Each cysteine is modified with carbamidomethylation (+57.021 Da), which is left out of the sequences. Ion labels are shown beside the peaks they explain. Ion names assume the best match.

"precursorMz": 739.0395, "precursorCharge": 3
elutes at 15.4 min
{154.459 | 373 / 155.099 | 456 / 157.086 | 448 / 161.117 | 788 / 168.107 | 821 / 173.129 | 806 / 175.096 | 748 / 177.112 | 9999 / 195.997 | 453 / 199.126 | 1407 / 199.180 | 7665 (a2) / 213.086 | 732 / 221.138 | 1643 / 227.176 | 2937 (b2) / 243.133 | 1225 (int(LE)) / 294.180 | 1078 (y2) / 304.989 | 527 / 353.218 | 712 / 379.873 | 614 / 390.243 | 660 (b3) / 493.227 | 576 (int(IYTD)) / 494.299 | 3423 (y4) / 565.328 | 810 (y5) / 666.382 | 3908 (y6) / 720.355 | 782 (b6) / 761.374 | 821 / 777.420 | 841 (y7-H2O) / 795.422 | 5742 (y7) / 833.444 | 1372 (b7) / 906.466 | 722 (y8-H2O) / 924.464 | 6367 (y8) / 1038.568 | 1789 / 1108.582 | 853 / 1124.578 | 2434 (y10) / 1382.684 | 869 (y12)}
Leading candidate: LIYTDNLEESLEETASLFK
Posterior probability: 99%
Runners-up: none close
PTMs: none
Theoretical neutral mass: 2214.0944 Da
Precursor error: +1.0 ppm
Bond coverage: 11 of 18
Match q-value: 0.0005
Neutral mass: 2214.097 Da

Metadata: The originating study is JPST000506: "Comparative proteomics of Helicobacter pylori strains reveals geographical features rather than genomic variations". Conditions of this sample: organism: Helicobacter pylori. Proteins were proteolysed with trypsin.